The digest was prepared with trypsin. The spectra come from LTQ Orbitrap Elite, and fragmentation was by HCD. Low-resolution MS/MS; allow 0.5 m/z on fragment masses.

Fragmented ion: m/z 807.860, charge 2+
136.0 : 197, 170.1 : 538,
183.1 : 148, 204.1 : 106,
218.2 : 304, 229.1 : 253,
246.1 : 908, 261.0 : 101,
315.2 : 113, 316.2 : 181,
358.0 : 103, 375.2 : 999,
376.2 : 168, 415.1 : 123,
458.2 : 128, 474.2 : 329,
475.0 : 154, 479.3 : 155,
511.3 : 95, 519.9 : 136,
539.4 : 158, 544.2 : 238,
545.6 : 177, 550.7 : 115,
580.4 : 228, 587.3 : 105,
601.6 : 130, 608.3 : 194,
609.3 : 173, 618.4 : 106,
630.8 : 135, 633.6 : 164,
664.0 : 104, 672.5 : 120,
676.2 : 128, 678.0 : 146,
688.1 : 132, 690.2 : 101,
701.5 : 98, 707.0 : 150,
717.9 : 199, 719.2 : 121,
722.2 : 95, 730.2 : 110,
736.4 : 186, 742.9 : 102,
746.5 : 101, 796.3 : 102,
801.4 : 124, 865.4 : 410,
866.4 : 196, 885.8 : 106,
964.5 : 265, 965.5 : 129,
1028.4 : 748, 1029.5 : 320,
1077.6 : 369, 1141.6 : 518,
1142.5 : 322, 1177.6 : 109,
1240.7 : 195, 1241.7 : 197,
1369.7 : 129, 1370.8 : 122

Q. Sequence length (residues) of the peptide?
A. Number of residues: 13.

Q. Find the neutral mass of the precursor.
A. The m/z less the proton mass (1.00728), all multiplied by 2, is 1613.705 Da.

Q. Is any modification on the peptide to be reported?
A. Yes. The peptide carries the following: oxidation on M10.

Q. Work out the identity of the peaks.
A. 375.2 b3, 246.1 b2, 1028.4 y8, 1141.6 y9, 865.4 y7, 474.2 b4, 1142.5 y9 isotope, 1029.5 y8 isotope, 218.2 a2, 229.1 b2-NH3, 136.0 immonium Y, 866.4 y7 isotope, 1240.7 y10, 608.3 y5, 736.4 y6, 376.2 b3 isotope, 479.3 y4, 1369.7 y11, 1370.8 y11 isotope, 315.2 y3-NH3, 204.1 y2, 587.3 b5, 358.0 b3-NH3

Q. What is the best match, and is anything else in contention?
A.
1. NMEVLYEQEM(ox)QGK	almost certain

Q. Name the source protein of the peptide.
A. Threonylcarbamoyladenosine tRNA methylthiotransferase MtaB (Ccel_2241, B8I4S9, Ruminiclostridium cellulolyticum), residues 398 to 410.

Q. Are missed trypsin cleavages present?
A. Missed cleavages: none.

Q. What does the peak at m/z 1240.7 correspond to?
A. m/z 1240.7 is y10: the last 10 residues (VLYEQEMQGK), charge 1+.